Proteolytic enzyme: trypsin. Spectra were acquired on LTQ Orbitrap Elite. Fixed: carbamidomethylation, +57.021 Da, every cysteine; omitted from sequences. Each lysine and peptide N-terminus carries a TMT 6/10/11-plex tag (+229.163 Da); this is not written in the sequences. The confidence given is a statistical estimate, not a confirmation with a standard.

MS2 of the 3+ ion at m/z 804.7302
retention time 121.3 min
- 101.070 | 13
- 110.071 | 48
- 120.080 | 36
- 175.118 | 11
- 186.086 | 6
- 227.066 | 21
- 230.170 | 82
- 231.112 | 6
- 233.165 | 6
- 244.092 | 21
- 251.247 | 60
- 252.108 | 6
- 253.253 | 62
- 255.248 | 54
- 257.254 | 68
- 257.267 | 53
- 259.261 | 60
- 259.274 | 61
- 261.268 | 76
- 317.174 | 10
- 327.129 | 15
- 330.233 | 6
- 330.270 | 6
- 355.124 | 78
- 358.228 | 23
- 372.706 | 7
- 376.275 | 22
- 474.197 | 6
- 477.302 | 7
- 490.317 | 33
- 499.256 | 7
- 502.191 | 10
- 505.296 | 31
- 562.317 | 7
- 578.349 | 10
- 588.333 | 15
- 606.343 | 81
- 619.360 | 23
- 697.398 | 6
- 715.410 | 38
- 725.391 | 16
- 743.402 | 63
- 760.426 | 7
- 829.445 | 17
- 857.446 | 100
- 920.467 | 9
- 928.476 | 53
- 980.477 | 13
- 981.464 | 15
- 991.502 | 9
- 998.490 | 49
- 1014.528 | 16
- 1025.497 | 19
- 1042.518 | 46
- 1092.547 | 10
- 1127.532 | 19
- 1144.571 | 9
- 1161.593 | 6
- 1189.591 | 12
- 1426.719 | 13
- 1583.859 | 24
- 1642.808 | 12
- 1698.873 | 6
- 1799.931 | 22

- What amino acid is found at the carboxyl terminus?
  The residue is lysine (K).

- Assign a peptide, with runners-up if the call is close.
  QFTHNANFMTADWENK (prob. 0.99)

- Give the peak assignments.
  y1	376.275
y2	490.317
y3	619.360
y5	920.467
y6	991.502
y7	1092.547
b1	358.228
b2	505.296
b3	606.343
b4	743.402
b5	857.446
b6	928.476
b7	1042.518
b8	1189.591
b3-H2O	588.333
b4-H2O	725.391
b7-NH3	1025.497
a1	330.233
a2	477.302
a3	578.349
a4	715.410
a5	829.445
a7	1014.528
a8	1161.593
internal TADW	474.197
internal ADWE	502.191
Imm-Q	101.070
Imm-H	110.071
Imm-F	120.080
tag ion	230.170